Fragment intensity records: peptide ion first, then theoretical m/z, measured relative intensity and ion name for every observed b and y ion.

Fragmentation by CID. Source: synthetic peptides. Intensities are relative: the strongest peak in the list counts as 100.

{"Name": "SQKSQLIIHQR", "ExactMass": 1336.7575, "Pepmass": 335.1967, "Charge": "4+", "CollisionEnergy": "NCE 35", "mz_array": [374.8962,390.2480,417.5825,216.0979,216.1161,303.1775,303.1873,440.2365,277.1639,220.6219,497.7932,553.3205,175.1190,345.8697,280.1454,454.2773,388.5559,260.5011,222.8064,344.1928,393.2294,431.2249,559.2834,449.7715,666.4045,185.1117,672.3675,518.3009,152.0924,147.4170,582.3302,898.5356,785.4516], "intensity_array": [100,25,12,12,12,11,11,9,8,7,5,5,5,4,2,2,2,2,1,1,1,1,1,1,1,1,1,1,1,1,1,1,1], "label": ["y9+++","y6++","y10+++","b2","b4++","y2","y7+++","y3","y4++","y3++","y8++","y4","y1","b9+++","b5++","y7++","b10+++","y6+++","y5+++","b3","b7++","b4","b5","b8++","y5","y4+++","b6","b9++","y2++","y3+++","b10++","b8","b7"]}

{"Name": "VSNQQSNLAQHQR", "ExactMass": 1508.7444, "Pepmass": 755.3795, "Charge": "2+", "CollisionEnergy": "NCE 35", "mz_array": [705.8453,568.2950,639.3322,440.2365,953.4911,662.3293,866.4591,303.1775,1070.5225,605.3078,1335.6400,1081.5497,429.2092,871.4268,942.4639,557.2678,541.2785,1207.5814,758.3428,1323.6512,604.2944], "intensity_array": [100,65,59,54,49,47,28,21,20,14,13,11,10,9,8,7,5,5,3,3,2], "label": ["y12++","y4","y5","y3","y8","y11++","y7","y2","b10","y10++","b12","y9","b4","b8","b9","b5","y9++","b11","b7","y11","b11++"]}

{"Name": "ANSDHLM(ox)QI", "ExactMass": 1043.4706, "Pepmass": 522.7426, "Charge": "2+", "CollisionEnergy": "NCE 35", "mz_array": [457.1953,785.3246,913.3832,260.1605,859.3978,407.1959,638.2892,487.2240,393.1660,186.0873,772.3658,657.3389,388.1463,430.2025,273.1194,263.1062,973.4407,525.2052,520.2800,329.1731], "intensity_array": [100,83,28,25,20,14,14,8,8,6,4,3,2,2,2,1,1,1,1,1], "label": ["b8++","b7","b8","y2","y7","y3","b6","y8++","b7++","b2","y6","y5","b4","y7++","b3","b5++","y8","b5","y4","y5++"]}

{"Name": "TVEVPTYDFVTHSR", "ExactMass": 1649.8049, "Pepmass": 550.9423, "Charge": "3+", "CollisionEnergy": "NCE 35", "mz_array": [611.7962,661.3304,201.1234,429.2344,330.1660,775.3859,500.2576,746.3944,373.7008,1222.5851,399.2099,563.2698,599.3260,512.7460,431.2143,905.4251,861.4213,262.1510,175.1190,300.1666,526.2871,1052.4935,1024.4846,695.3379,250.6324,627.3348,1125.5323,1151.5619,790.3981], "intensity_array": [100,71,36,15,15,6,3,2,2,1,1,1,1,1,1,1,1,1,1,1,1,1,1,1,1,1,1,1,1], "label": ["y10++","y11++","b2","b4","b3","y13++","y4","y6","y6++","y10","y3","y9++","y5","y8++","y7++","b8","y7","y2","y1","y5++","b5","b9","y8","b12++","y4++","b6","y9","b10","b7"]}

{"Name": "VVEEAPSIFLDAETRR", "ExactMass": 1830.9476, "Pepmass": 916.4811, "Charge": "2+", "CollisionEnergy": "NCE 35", "mz_array": [688.3701,632.3475,752.8914,652.8515,1200.6146,1657.8431,432.2677,825.4352,1304.6957,817.4127,866.9468,1007.5269,528.2664,972.5037,747.3744,860.4584,560.8091,604.3251,457.2293,712.3512,561.3104,1085.5878,1120.6110,1271.6519,331.2201,1207.6429,1375.7328,625.3192,328.1867,504.2671,1400.6943,1504.7754,829.4252,1633.8180,1732.8865,1501.7421], "intensity_array": [100,97,53,31,16,15,14,12,12,12,10,8,8,7,7,6,5,5,5,5,4,4,3,3,3,2,2,2,2,2,2,1,1,1,1,1], "label": ["y12++","y5","y13++","y11++","b11","b15","y3","b8","y11","y14++","y15++","y8","b5","b9","y6","y7","y9++","y10++","b4","b7","y4","b10","y9","b12","y2","y10","y12","b6","b3","y8++","b13","y13","b15++","y14","y15","b14"]}

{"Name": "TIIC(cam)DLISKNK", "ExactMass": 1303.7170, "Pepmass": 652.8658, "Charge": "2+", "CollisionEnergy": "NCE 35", "mz_array": [545.7999,977.5084,1090.5925,476.2827,817.4778,702.4509,589.3668,215.1390,389.2507,603.2807,489.2579,261.1557,716.3647,328.2231,1158.6188,829.4488,602.3419,1044.5758,916.4808,488.2537,351.7291,579.8130,295.1870,409.2425], "intensity_array": [100,42,42,26,19,17,13,12,11,10,10,9,7,6,6,5,3,3,3,2,1,1,1,1], "label": ["y9++","y8","y9","y4","y7","y6","y5","b2","y3","b5","y8++","y2","b6","b3","b10","b7","y10++","b9","b8","b4","y6++","b10++","y5++","y7++"]}

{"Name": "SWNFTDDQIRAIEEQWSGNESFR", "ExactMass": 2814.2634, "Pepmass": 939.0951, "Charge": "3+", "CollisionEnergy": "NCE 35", "mz_array": [911.4476,917.4238,796.3584,1010.4634,982.4377,709.3264,1271.5833,1141.0276,853.3945,854.9055,1053.9794,1214.5619,1368.5815,1090.5038,1239.5389,1263.5753,724.3519,538.2620,1447.6964,652.3049,667.8098,684.7944,1110.4963,1247.5490,866.3315,788.8732,1139.5116,1107.4741,741.3364,409.2194,1204.0330,994.3901,1082.4901,751.3046,1576.7390,1334.6124,1032.9904,274.1186,535.2300,632.2913,555.7518,975.4769,636.2776,620.2731,1321.0831,388.1616,1364.6229,322.1874,1705.7816,491.7225,1552.7026,355.1668,1708.8038], "intensity_array": [100,70,65,51,45,40,39,35,35,31,27,26,20,18,15,14,12,12,12,11,11,10,10,9,9,9,9,8,8,8,8,7,7,7,7,7,6,6,6,6,5,5,4,4,3,3,3,3,3,2,1,1,1], "label": ["y15++","b15++","y7","b16++","y8","y6","y21++","y19++","b14++","y14++","b17++","y20++","y11","y18++","y10","b10","b12++","y4","b12","y5","b11++","y11++","y9","b21++","b7","b13++","b19++","b9","y12++","y3","b20++","b8","b18++","b6","b13","b11","y17++","b2","b4","b10++","y9++","y16++","b5","y10++","b22++","b3","y22++","y2","b14","y8++","y13","y6++","y14"]}

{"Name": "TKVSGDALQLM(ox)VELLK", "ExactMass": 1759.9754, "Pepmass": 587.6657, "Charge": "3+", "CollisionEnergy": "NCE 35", "mz_array": [861.5114,748.4274,431.2593,807.9422,450.7429,751.4001,495.2886,373.2809,659.3359,772.4199,601.3920,900.4785,989.5700,502.3235,507.2849,766.4236,386.7136,630.3369,551.8307,694.8582,260.1969,374.7173,580.8026,230.1499,673.3734,716.8895,329.2183,1013.5626,416.2504,330.1716,473.2718,830.4711,1102.6541,301.1996,1160.5980,187.1441,1173.6912,1388.7090,237.1396,1501.7931,588.2988], "intensity_array": [100,74,69,57,57,54,48,47,44,44,42,41,38,36,31,25,23,21,20,19,18,12,11,9,9,8,7,6,5,4,3,2,1,1,1,1,1,1,1,1,1], "label": ["y7","y6","y7++","b15++","b9++","b14++","y8++","y3","b7","b8","y5","b9","y8","y4","b10++","y14++","b8++","b12++","y9++","b13++","y2","y6++","b11++","b2","y12++","y13++","b3","b10","b4","b7++","b5","y15++","y9","y5++","b11","y3++","y10","b13","b5++","b14","b6"]}

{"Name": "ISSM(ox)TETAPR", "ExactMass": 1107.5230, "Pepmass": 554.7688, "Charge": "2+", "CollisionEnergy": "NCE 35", "mz_array": [454.7108,674.3468,908.4142,272.1717,444.2565,343.2088,498.2267,573.2991,995.4462,837.3658,821.3822,201.1234,665.2811,435.1908,411.1947,766.3287,175.1190,288.1554,934.4186,287.1532], "intensity_array": [100,69,65,63,52,39,35,33,30,21,19,13,10,9,7,7,4,2,2,1], "label": ["y8++","y6","y8","y2","y4","y3","y9++","y5","y9","b8","y7","b2","b6","b4","y7++","b7","y1","b3","b9","y5++"]}

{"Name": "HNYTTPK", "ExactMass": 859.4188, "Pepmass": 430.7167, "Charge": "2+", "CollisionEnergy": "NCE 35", "mz_array": [415.1725,723.3672,609.3243,244.1656,617.2678,252.1091,345.2133,362.1872,147.1128,446.2609,516.2201,714.3206,309.1375,305.1658], "intensity_array": [100,69,54,51,39,37,27,25,24,15,15,11,10,7], "label": ["b3","y6","y5","y2","b5","b2","y3","y6++","y1","y4","b4","b6","b5++","y5++"]}

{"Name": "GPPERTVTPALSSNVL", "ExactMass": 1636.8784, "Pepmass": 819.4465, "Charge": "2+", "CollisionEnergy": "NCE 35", "mz_array": [753.8992,838.4418,800.4512,1119.6157,737.3940,901.4989,704.3650,1006.5316,1206.6477,790.9358,632.3614,638.3256,703.3985,1293.6797,519.2773,742.4094,560.3115,537.2780,647.3435,1483.8115,1101.6150,1000.5673,432.2453,381.1768,1257.7162,629.3617,935.4945,1407.7227,345.2133,503.7694,252.1343,468.2509,1386.7587,1506.7911,419.7245,231.1703], "intensity_array": [100,53,47,35,34,22,14,14,9,8,6,5,4,4,4,4,3,3,3,2,2,1,1,1,1,1,1,1,1,1,1,1,1,1,1,1], "label": ["b15++","b8","y8","b11","b7","y9","b14++","b10","b12","y15++","y6","b6","y7","b13","y5","y14++","b11++","b5","b13++","y14","y11","y10","y4","b4","y12","y12++","b9","b14","y3","b10++","b3","b9++","y13","b15","b8++","y2"]}

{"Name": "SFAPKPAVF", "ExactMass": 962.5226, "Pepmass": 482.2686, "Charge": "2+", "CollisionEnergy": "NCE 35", "mz_array": [658.3923,729.4294,798.4509,306.1448,235.1077,166.0863,365.2183,399.7291,329.6998,433.2445,699.3824,265.1547,403.1976,561.3395,531.2925,438.7525,281.1734,336.1918,350.1949,628.3453,266.1499,876.4978], "intensity_array": [100,75,69,57,57,33,21,20,6,5,4,3,2,2,2,2,1,1,1,1,1,1], "label": ["y6","y7","b8","b3","b2","y1","y7++","b8++","y6++","y4","b7","y2","b4","y5","b5","y8++","y5++","y3","b7++","b6","b5++","y8"]}